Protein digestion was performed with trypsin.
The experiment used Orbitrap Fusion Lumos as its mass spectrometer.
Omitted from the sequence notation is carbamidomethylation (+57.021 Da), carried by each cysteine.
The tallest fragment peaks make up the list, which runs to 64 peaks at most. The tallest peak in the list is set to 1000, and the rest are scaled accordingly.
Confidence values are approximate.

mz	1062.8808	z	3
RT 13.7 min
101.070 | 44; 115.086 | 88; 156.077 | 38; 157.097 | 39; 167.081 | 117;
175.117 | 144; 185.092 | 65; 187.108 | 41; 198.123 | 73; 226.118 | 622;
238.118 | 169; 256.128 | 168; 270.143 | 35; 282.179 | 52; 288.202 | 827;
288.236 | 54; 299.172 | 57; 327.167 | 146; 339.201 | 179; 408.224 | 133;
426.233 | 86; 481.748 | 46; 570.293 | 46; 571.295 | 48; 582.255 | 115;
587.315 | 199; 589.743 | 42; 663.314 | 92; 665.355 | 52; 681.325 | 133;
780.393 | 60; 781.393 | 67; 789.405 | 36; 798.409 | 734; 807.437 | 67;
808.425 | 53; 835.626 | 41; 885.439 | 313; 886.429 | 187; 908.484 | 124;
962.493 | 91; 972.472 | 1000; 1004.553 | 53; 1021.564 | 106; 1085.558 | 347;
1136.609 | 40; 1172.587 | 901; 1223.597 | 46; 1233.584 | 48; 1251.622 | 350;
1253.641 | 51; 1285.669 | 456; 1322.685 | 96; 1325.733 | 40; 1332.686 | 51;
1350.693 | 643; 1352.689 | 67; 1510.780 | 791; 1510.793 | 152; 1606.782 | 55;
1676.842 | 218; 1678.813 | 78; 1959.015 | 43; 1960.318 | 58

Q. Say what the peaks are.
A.
m/z 101.070: imm(Q)
m/z 157.097: internal PS-28
m/z 167.081: internal PS-18
m/z 175.117: y1
m/z 185.092: internal PS
m/z 198.123: internal PQ-28
m/z 226.118: internal PQ
m/z 238.118: internal PSA-18
m/z 256.128: internal PSA
m/z 270.143: internal TPA
m/z 282.179: internal PAL
m/z 288.202: y2
m/z 327.167: internal PSAA
m/z 339.201: internal PQL
m/z 426.233: internal PQLS
m/z 570.293: y5-17
m/z 587.315: y5
m/z 780.393: y7-18
m/z 781.393: y7-17
m/z 798.409: y7
m/z 807.437: b8
m/z 885.439: y8
m/z 908.484: b9
m/z 972.472: y9
m/z 1021.564: b10
m/z 1085.558: y10
m/z 1172.587: y11
m/z 1251.622: b12
m/z 1285.669: y12
m/z 1322.685: a13
m/z 1332.686: b13-18
m/z 1350.693: b13
m/z 1510.780: y14
m/z 1676.842: b17

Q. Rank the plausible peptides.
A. TSTPALVHTLDDVPSAAPQLSLSSPNPSDIR [near certain]

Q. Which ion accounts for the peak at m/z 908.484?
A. m/z 908.484 corresponds to b9, i.e. the first 9 residues (TSTPALVHT), charge 1+.

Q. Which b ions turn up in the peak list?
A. b8, b9, b10, b12, b13 and b17.

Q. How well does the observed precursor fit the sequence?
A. The expected m/z is 1062.8808, making the error 0.0 ppm.

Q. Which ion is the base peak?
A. The peak at m/z 972.472 belongs to y9, i.e. the last 9 residues (SSPNPSDIR), charge 1+.